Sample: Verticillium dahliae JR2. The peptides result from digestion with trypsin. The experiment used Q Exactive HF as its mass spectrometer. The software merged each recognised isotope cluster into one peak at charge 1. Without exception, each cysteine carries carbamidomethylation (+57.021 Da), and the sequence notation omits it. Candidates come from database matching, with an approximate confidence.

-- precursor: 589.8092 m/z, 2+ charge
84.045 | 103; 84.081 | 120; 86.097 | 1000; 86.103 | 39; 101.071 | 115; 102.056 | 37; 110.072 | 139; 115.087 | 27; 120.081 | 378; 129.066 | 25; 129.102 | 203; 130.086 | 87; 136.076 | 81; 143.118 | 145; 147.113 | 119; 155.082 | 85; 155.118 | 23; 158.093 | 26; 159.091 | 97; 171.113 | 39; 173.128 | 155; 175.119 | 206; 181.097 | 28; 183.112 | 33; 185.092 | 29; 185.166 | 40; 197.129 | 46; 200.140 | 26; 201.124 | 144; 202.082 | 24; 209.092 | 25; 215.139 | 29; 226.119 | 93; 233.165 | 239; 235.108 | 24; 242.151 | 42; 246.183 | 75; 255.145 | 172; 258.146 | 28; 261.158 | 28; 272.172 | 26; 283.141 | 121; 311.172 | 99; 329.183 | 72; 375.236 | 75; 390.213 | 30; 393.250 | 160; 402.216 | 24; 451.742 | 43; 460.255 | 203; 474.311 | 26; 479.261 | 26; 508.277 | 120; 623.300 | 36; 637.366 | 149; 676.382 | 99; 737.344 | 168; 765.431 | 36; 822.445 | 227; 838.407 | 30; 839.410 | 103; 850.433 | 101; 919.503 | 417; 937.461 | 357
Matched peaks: K-NH3 immonium (84.081), L/I immonium (86.097), a2 (101.071), F immonium (120.081), b2 (129.066), y1-H2O (129.102), y1-NH3 (130.086), GI-CO internal (143.118), y1 (147.113), GI internal (171.113), IS-CO internal (173.128), IS-H2O internal (183.112), IS internal (201.124), b3 (242.151), y2 (246.183), GIS internal (258.146), b4-H2O (311.172), b4 (329.183), y3 (393.250), y4 (508.277), y5 (623.300), y6 (737.344), y7 (850.433), y8 (937.461)
Possible identities:
- AGISLNDN(deam)FVK: 90%
Mods: deamidation on N8
Monoisotopic mass: 1177.5979 Da
Mass error: +5.0 ppm
Bond coverage: 9 of 10
From protein: Glyceraldehyde-3-phosphate dehydrogenase (BJF96_g223, A0A2J8EG89)
Residues: 299-309
Organism: Verticillium dahliae
Observed mass: 1177.604 Da